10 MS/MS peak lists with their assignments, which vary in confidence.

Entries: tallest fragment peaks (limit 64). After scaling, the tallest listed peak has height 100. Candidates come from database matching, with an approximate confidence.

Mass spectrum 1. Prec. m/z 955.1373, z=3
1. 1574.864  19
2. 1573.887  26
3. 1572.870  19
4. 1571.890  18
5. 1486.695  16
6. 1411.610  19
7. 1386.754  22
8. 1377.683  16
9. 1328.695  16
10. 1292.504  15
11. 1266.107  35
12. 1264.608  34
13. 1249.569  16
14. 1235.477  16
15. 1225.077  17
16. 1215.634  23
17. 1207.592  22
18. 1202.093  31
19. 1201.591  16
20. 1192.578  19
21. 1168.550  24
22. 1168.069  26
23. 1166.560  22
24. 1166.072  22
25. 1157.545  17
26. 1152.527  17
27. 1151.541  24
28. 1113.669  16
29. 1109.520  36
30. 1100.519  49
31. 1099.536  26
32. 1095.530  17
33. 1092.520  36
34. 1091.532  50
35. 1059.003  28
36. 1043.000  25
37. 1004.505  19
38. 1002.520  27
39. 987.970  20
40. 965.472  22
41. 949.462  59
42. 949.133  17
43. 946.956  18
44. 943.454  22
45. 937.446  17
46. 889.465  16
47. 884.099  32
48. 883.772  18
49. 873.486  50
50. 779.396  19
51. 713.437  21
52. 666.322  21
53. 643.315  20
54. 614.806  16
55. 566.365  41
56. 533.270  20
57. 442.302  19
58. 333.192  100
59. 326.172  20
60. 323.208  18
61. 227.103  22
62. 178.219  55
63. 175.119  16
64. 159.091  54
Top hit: VDTVNHLADE(cam)LINSGHSDAATIAEWK [more likely than not]; VDTVNHLAD(cam)ELINSGHSDAATIAEWK [less likely]
Same sequence; the site is what is uncertain.
Taxon: Homo sapiens
Interpreted peaks (best match):
y2	333.192
y4	533.270
y8	889.465
y9	1004.505
y10	1091.532
y11++	614.806
y12++	643.315
y14	1486.695
y19++	1043.000
y20++	1099.536
y21++	1168.069
y22++	1225.077
y24+++	883.772
b6	666.322
b7	779.396
b9	965.472
b10	1151.541
b11	1264.608
b12	1377.683
b18++	987.970
b20++	1059.003
b21++	1109.520
b22++	1166.072
b23++	1201.591
b24++	1266.107
b21-H2O++	1100.519
b22-NH3++	1157.545
b23-H2O++	1192.578
parent-H2O+++	949.133
parent-NH3+++	949.462
W immonium	159.091
y24+++ iso1	884.099
b23++ iso1	1202.093

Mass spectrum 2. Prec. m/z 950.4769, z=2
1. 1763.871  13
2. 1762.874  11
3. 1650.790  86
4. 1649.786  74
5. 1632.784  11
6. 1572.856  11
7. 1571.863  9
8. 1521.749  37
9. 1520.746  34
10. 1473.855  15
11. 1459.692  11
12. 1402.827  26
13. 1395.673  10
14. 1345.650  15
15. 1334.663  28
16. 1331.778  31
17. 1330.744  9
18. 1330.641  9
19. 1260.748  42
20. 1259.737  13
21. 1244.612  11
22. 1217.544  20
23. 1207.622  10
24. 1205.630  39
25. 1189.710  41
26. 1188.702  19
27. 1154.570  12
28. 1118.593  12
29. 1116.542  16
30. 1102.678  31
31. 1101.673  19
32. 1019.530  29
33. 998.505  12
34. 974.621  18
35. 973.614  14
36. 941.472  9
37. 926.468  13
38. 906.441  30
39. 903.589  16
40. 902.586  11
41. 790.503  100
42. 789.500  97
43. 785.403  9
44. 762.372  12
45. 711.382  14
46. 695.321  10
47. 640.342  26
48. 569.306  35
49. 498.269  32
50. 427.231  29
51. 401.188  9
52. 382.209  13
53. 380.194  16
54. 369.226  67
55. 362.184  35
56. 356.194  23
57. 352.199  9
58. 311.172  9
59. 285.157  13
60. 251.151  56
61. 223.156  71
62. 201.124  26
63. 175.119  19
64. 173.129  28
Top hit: HIEWESVLTNTAGC(pam)LR [more likely than not]
Interpreted peaks:
y1	175.119
y8	906.441
y9	1019.530
y10	1118.593
y11	1205.630
y12	1334.663
y13	1520.746
y14	1649.786
y15	1762.874
b2	251.151
b3	380.194
b5	695.321
y14-NH3	1632.784
b3-H2O	362.184
a2	223.156
a3	352.199
parent-H2O++	941.472
y13 iso1	1521.749
y14 iso1	1650.790
y15 iso1	1763.871

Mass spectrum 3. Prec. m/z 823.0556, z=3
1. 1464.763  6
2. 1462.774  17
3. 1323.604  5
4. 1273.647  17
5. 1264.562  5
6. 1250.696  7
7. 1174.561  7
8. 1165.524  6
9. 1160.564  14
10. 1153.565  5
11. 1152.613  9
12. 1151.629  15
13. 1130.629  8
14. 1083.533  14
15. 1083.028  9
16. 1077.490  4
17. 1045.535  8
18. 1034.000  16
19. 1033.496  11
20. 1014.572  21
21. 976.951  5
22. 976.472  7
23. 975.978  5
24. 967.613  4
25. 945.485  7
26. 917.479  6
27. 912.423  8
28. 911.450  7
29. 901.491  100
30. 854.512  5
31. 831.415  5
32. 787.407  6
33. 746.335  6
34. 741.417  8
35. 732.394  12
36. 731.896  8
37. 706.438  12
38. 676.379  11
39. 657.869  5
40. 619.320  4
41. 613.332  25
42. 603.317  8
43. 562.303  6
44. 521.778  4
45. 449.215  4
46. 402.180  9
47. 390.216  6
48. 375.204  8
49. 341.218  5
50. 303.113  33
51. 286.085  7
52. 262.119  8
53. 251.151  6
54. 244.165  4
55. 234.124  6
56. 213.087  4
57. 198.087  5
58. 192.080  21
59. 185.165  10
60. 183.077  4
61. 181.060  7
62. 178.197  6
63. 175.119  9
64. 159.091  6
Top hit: C(pam)QVDETEEPDVHLPQPYAVAR [more likely than not]
Interpreted peaks:
y1	175.119
y6	676.379
y8	901.491
y9	1014.572
y10	1151.629
y11	1250.696
y13	1462.774
y13++	731.896
y16++	911.450
y17++	975.978
y18++	1033.496
y19++	1083.028
b2	303.113
b3	402.180
y5-NH3	562.303
y7-NH3	787.407
b2-NH3	286.085
int. PD	213.087
int. HL	251.151
int. PDVH	449.215
y13++ iso1	732.394
y17++ iso1	976.472
y18++ iso1	1034.000
y19++ iso1	1083.533

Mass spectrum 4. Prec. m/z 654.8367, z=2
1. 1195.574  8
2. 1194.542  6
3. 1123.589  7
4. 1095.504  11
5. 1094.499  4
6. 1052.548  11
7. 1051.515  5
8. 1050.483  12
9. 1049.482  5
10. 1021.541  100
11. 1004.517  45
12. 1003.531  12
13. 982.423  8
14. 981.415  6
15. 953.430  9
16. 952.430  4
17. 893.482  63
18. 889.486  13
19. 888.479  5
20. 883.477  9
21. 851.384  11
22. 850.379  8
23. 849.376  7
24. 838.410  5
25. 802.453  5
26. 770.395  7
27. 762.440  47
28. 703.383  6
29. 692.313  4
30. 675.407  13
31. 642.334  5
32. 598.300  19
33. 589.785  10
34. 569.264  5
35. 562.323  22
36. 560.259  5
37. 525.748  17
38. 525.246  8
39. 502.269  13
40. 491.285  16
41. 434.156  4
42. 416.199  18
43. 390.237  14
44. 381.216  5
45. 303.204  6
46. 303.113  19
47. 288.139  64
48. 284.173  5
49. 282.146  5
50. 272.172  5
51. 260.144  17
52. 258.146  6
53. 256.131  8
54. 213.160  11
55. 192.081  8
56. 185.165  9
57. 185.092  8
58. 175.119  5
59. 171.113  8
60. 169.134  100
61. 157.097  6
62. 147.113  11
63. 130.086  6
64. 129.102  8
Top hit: unidentified

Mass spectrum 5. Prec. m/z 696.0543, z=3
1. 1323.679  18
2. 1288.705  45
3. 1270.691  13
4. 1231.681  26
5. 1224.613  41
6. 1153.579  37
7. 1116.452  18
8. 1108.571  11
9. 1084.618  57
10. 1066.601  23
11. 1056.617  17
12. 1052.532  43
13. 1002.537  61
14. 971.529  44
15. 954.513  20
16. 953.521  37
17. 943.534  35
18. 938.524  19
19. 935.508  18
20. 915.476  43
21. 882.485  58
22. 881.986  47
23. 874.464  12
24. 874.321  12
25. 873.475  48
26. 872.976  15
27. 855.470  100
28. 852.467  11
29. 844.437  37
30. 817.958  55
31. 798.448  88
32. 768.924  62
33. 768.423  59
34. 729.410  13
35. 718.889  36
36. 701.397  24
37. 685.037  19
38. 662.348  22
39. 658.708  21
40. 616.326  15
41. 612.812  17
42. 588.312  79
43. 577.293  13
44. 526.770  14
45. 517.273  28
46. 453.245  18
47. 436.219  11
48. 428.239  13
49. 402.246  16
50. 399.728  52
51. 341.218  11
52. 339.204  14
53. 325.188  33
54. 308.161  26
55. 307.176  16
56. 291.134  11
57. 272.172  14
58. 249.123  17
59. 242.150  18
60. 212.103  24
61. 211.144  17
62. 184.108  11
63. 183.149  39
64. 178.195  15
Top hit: unidentified

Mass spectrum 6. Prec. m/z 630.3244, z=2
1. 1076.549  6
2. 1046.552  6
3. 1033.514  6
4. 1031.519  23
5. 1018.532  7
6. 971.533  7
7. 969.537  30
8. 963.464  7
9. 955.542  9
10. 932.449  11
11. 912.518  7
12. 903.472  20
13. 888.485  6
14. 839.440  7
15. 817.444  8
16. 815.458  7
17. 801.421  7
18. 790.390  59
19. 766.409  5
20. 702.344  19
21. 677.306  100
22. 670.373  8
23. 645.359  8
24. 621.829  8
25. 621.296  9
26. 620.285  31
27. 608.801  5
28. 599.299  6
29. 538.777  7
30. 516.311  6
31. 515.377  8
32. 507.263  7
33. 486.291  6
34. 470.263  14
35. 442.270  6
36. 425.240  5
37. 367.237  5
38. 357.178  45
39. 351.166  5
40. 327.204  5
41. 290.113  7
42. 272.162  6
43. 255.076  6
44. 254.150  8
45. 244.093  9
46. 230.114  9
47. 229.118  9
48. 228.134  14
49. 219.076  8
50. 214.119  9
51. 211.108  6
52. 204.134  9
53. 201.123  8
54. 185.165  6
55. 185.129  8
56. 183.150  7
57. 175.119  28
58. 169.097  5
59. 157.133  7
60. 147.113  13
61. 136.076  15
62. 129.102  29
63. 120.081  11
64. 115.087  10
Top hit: LDQLLGPSC(pam)SR [more likely than not]
Interpreted peaks:
y1	175.119
y5	620.285
y6	677.306
y7	790.390
y8	903.472
b2	229.118
b3	357.178
b4	470.263
y9-H2O++	507.263
b2-H2O	211.108
a2	201.123
a4	442.270
int. DQ	244.093

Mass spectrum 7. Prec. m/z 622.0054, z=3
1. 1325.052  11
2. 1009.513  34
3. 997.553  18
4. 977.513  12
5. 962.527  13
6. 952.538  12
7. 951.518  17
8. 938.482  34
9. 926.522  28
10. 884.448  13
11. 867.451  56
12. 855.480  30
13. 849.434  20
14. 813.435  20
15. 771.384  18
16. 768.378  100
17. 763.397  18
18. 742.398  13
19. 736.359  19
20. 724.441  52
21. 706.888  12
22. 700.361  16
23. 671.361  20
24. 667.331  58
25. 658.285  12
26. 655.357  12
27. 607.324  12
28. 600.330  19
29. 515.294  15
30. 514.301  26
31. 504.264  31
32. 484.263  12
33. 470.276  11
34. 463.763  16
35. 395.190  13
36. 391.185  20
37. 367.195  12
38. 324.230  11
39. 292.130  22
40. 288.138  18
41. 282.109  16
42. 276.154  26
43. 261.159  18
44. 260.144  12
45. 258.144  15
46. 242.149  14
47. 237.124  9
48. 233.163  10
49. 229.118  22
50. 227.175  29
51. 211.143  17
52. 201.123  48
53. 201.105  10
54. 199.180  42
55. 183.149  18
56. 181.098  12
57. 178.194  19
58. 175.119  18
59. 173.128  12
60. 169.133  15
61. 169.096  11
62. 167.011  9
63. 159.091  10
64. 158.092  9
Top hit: LILC(pam)PLMAAVTYIDEK [more likely than not]
Interpreted peaks:
y2	276.154
y3	391.185
y4	504.264
y5	667.331
y6	768.378
y7	867.451
y8	938.482
y9	1009.513
b2	227.175
b4	514.301
b6	724.441
b7	855.480
b8	926.522
b9	997.553
y2-H2O	258.144
y7-H2O	849.434
a2	199.180
int. VT-CO	173.128
int. PL-CO	183.149
int. VT	201.123
int. PL	211.143
int. ID	229.118
int. AAV	242.149
int. LC(pam)-CO	260.144
int. LC(pam)	288.138

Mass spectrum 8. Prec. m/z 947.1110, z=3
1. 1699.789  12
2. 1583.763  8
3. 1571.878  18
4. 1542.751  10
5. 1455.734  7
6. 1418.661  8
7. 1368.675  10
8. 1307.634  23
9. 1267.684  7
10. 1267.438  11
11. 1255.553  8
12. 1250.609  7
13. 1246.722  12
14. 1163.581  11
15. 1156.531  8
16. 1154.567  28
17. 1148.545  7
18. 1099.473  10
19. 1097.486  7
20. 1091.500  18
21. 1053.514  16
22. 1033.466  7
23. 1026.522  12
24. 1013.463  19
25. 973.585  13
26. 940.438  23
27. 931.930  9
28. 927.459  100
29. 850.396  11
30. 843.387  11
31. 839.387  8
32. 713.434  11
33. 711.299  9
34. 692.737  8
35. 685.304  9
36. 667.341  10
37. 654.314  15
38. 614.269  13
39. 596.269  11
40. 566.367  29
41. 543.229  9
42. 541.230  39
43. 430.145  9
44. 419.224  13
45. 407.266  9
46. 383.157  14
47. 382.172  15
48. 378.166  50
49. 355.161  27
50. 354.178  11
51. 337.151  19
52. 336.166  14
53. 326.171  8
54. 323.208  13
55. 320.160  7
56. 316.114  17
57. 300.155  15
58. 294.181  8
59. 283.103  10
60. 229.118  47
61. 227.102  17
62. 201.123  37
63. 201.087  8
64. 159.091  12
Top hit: VEAEDLGIYFC(cam)SQTT(fo)HVPPTFGGGTK [less likely]; VEAEDLGIYFC(cam)SQT(fo)THVPPTFGGGTK [less likely]; VEAEDLGIYFC(cam)S(fo)QTTHVPPTFGGGTK [less likely]
Same sequence; the site is what is uncertain.
Interpreted peaks (best match):
y5	419.224
y7	667.341
y15	1542.751
y21++	1148.545
b2	229.118
b3	300.155
y16-NH3++	843.387
a2	201.123

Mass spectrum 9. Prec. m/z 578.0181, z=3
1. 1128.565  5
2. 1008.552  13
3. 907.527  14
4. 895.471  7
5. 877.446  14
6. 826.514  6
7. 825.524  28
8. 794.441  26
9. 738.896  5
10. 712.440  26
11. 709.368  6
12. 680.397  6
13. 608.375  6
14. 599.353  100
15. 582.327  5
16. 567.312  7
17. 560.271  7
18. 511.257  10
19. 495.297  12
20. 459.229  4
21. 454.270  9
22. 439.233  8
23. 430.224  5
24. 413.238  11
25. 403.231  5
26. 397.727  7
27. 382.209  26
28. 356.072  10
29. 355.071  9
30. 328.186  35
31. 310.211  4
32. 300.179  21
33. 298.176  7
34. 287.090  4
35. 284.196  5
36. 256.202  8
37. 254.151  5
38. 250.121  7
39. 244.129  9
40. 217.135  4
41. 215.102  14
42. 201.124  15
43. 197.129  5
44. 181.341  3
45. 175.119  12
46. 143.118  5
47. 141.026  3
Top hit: (cam)-ILEPGLNILIPVLDR [more likely than not]
Interpreted peaks:
y1	175.119
y3	403.231
y5	599.353
y5++	300.179
y6	712.440
y7	825.524
b2	284.196
b3	413.238
b5	567.312
b6	680.397
b7	794.441
b8	907.527
y5-NH3	582.327
a1	143.118
a2	256.202
int. PV	197.129
int. IPV	310.211
int. VLD	328.186
int. PGLN	382.209
int. PGLNI	495.297
int. PGLNIL	608.375

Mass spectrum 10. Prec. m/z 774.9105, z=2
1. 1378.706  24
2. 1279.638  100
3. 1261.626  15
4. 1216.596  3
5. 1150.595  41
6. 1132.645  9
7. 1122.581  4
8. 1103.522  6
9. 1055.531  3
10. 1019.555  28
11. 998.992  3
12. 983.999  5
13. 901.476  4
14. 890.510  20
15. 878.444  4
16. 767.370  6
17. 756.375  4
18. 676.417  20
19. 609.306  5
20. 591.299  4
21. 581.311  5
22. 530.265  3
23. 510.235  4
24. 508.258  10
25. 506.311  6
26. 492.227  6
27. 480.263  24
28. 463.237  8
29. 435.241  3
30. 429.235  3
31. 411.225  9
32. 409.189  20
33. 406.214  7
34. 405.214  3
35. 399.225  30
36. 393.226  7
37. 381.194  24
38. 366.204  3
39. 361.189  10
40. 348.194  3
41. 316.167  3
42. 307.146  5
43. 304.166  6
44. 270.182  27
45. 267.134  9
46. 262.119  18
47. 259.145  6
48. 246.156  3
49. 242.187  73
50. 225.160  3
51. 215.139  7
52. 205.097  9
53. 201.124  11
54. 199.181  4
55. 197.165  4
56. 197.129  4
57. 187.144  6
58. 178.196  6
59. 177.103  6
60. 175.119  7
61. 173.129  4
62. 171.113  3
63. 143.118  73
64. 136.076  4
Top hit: (cam)-IVEMEDVGLLFAR [more likely than not]
Interpreted peaks:
y1	175.119
y2	246.156
y3	393.226
y4	506.311
y6	676.417
y8	890.510
y9	1019.555
y10	1150.595
y11	1279.638
y12	1378.706
b1	171.113
b2	270.182
b3	399.225
b4	530.265
y11-H2O	1261.626
a1	143.118
a2	242.187

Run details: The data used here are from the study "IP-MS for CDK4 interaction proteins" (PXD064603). Biological source: Homo sapiens. Flag immunoprecipitation-mass spectrometry was used to find proteins that interact with CDK4, seeking deubiquitinases that control CDK4 stability. HEK-293T cells were transfected with Flag-tagged CDK4 or an empty Flag vector and the anti-Flag pull-downs were compared. Sample details: strain: HEK-293T; material: cells; genotype: Flag-CDK4 overexpression; treatment: anti-Flag immunoprecipitation; time: 48 h after transfection; extract: Flag M2-agarose pull-down, SDS-PAGE. The protease here was trypsin. The instrument in this experiment was Orbitrap Fusion Lumos; ions were fragmented by HCD.